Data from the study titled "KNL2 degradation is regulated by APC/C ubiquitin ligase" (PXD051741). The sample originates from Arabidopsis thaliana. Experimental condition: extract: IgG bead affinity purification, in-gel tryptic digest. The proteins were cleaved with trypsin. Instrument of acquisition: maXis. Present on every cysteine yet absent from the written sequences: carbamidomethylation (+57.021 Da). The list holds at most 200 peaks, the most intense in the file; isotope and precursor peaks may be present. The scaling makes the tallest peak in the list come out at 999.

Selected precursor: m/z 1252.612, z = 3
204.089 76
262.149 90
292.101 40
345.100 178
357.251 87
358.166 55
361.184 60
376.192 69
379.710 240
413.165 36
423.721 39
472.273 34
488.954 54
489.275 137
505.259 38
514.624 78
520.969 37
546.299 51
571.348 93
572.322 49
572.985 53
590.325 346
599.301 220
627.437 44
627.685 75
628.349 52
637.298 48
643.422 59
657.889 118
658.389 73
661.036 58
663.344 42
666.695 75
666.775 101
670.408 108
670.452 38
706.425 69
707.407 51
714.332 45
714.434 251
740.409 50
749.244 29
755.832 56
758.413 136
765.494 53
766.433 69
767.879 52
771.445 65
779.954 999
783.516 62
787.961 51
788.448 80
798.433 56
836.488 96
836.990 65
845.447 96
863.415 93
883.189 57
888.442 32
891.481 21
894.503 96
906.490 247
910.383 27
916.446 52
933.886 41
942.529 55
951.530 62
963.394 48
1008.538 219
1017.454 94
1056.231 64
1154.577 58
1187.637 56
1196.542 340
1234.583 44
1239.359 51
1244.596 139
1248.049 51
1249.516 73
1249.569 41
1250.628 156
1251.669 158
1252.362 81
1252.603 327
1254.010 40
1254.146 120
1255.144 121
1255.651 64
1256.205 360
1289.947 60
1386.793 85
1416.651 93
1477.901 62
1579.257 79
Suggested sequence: ESSDDQSTIM[+15.9949]PEEVAVEAVTSAVLPTFPPLPEEPK, toss-up
Precursor neutral mass: 3754.814 Da
Assignments:
  1252.603 precursor+++
  906.490 y8
  599.301 y5
  963.394 b9
  749.244 b7